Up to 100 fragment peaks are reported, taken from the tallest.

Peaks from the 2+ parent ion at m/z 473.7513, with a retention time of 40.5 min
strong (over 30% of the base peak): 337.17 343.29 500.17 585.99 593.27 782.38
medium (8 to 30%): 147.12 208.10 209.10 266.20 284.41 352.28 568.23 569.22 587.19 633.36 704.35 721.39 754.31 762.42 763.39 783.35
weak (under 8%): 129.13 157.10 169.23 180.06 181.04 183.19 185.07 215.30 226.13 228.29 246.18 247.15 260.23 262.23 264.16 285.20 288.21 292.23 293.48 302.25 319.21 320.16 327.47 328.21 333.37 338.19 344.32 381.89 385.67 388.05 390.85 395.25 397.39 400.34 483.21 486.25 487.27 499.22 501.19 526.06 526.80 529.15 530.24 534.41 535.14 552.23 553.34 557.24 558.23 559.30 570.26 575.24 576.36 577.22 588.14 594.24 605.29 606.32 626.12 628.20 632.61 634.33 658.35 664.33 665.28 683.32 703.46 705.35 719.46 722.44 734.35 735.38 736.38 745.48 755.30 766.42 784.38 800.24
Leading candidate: QPQYSPVK - confident
Modified residues: none | Elemental formula: C43H67N11O13 | Intensity explained: 49% | Bond coverage: 5 of 7 | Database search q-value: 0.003 | From protein: ATP synthase subunit alpha (atpA, Q6MGM5) | Residues: 424-431 | Protein's organism: Bdellovibrio bacteriovorus | Order taken from the database: Q1-P2, Y4-S5
Annotated peaks: 147.12 [y1], 208.10 [b2-18], 226.13 [b2], 246.18 [y2], 337.17 [b3-17], 343.29 [y3], 352.28 [y6-18^2+], 499.22 [b4-18], 500.17 [b4-17], 501.19 [b4-17 isotope], 593.27 [y5], 594.24 [y5 isotope], 683.32 [b6-18], 704.35 [y6-17], 705.35 [y6-17 isotope], 721.39 [y6], 722.44 [y6 isotope], 782.38 [b7-18]

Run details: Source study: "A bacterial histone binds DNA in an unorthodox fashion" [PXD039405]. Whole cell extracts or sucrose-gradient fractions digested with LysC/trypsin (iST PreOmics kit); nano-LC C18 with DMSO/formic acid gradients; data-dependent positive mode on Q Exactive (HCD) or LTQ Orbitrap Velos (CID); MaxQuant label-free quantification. The sample: organism: Bdellovibrio bacteriovorus; material: cells; extract: sucrose gradient top fraction (soluble cytosolic proteins); method: LTQ Orbitrap Velos, CID, 120 min stepped gradient. Peptides were generated by digestion with trypsin. Spectra were acquired by CID fragmentation. Fragments were measured at unit resolution, so match them within 0.5 m/z.